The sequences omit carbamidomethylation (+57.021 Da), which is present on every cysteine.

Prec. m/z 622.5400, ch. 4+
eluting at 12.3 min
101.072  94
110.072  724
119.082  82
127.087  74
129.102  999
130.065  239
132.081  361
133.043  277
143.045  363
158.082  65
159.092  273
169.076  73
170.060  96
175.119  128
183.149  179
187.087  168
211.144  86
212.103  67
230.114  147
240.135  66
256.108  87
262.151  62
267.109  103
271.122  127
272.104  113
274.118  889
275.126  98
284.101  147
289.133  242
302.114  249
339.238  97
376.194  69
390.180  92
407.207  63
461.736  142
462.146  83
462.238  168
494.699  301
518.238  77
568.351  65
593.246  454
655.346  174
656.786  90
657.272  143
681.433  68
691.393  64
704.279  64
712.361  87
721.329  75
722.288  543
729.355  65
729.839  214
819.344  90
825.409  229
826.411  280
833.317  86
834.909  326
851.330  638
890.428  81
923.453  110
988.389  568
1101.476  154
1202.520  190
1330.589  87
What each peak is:
101.072 immonium Q
110.072 immonium H
133.043 immonium C(cam)
159.092 immonium W
175.119 y1
183.149 int(PL-CO)
211.144 int(PL)
212.103 int(TQ-H2O)
230.114 int(TQ)
262.151 y2
267.109 int(HE)
274.118 a2
284.101 b2-H2O
289.133 int(CK)
302.114 b2
339.238 int(PLK)
376.194 y3
390.180 int(CKT)
462.146 b3
494.699 y8^2
518.238 int(CKTQ)
593.246 y5
656.786 y11-H2O^2
681.433 int(PLKQTI)
704.279 y6-H2O
721.329 y12-NH3^2
722.288 y6
729.355 y18^3
729.839 y12^2
819.344 b6
833.317 y7-H2O
834.909 y14^2
851.330 y7
890.428 y15-NH3^2
988.389 y8
1101.476 y9
1202.520 y10
1330.589 y11
Top hit: DWCKTQPLKQTIHEEGCNSR
How sure: 0.99
Modifications: only the fixed ones; Formula: C103H163N33O35S2; Error: -4.9 ppm; Taxon: Homo sapiens

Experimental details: Sample: Homo sapiens. The sample: material: cell culture supernatant; extract: secreted protein fraction; treatment: interleukin 1-beta; method: data-dependent LC-MS/MS, Q Exactive, label-free. The sample was digested using trypsin. These are HCD spectra.